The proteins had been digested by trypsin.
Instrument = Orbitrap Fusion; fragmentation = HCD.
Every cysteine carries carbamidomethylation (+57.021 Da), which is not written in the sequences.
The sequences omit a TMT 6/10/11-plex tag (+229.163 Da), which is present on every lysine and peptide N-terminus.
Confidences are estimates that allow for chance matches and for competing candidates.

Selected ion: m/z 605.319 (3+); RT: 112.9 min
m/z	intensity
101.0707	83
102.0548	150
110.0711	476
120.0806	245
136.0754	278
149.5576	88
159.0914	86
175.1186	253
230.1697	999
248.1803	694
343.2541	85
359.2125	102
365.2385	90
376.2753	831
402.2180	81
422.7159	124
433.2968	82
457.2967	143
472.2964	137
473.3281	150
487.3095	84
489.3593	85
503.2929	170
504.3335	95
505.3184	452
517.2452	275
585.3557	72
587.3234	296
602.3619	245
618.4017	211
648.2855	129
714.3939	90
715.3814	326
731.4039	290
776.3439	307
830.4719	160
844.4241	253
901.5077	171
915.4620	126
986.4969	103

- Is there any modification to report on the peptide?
  Yes - deamidation on N2.

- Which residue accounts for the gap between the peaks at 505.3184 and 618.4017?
  The step is 113.0833; leucine or isoleucine (L/I) has residue mass 113.0841 and matches it.

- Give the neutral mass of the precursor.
  1812.935 Da, where the mass equals 3 times (m/z − 1.00728).

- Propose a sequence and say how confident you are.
  GN[Deamidated]DMQVGTYIEK
Conf.: near certain, 98%

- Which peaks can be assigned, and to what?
  tag ion	230.1697
y1	376.2753
y2	505.3184
b5	776.3439
imm. Y	136.0754
b3	517.2452
y3	618.4017
imm. E	102.0548
b4	648.2855
y2-H2O	487.3095
imm. Q	101.0707
b2	402.2180